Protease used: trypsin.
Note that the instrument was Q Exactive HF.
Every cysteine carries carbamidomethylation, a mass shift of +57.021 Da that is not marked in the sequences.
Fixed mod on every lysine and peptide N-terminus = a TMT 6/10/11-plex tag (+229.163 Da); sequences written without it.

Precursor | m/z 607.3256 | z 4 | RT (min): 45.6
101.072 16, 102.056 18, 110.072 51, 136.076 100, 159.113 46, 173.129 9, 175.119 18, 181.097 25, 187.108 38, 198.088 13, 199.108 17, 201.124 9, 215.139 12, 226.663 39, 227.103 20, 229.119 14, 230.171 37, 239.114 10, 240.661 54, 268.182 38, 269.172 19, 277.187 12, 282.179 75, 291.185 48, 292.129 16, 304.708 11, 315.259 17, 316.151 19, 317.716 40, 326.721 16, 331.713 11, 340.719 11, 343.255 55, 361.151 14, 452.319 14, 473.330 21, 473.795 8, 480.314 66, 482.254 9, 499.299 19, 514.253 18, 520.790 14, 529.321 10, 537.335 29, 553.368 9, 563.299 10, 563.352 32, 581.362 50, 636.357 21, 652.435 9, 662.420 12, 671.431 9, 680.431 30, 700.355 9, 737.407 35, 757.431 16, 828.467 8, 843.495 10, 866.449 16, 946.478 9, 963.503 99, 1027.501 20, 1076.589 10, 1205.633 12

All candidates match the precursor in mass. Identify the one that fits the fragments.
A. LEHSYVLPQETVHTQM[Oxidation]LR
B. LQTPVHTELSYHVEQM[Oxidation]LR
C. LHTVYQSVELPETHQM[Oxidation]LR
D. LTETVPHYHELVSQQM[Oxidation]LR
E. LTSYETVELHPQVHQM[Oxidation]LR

C fits best. The number of matched b and y ions is 3 for A, 3 for B, 13 for C, 3 for D and 4 for E.

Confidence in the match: 99%
Peak labels:
mz,ion
175.119,y1
563.299,y4
700.355,y5
1027.501,y8
514.253,y8++
343.255,b1
480.314,b2
240.661,b2++
581.362,b3
291.185,b3++
680.431,b4
340.719,b4++
843.495,b5
499.299,y4-CH4SO
636.357,y5-CH4SO
737.407,y6-CH4SO
866.449,y7-CH4SO
963.503,y8-CH4SO
482.254,y8-CH4SO++
1076.589,y9-CH4SO
1205.633,y10-CH4SO
563.352,b3-H2O
282.179,b3-H2O++
662.420,b4-H2O
331.713,b4-H2O++
520.790,b7-H2O++
315.259,a1
452.319,a2
553.368,a3
652.435,a4
159.113,SV-CO internal
173.129,TV-CO internal
187.108,SV internal
199.108,PE-CO internal
201.124,TV internal
227.103,PE internal
229.119,VE internal
239.114,HT internal
292.129,YQ internal
316.151,SVE internal
101.072,imm Q
102.056,imm E
110.072,imm H
136.076,imm Y
230.171,cleaved tag
Likely interfering peptide: AVEVEAPPEPTPK (3+), giving y2 473.330, b3 529.321, y4 671.431, b5 757.431, b6 828.467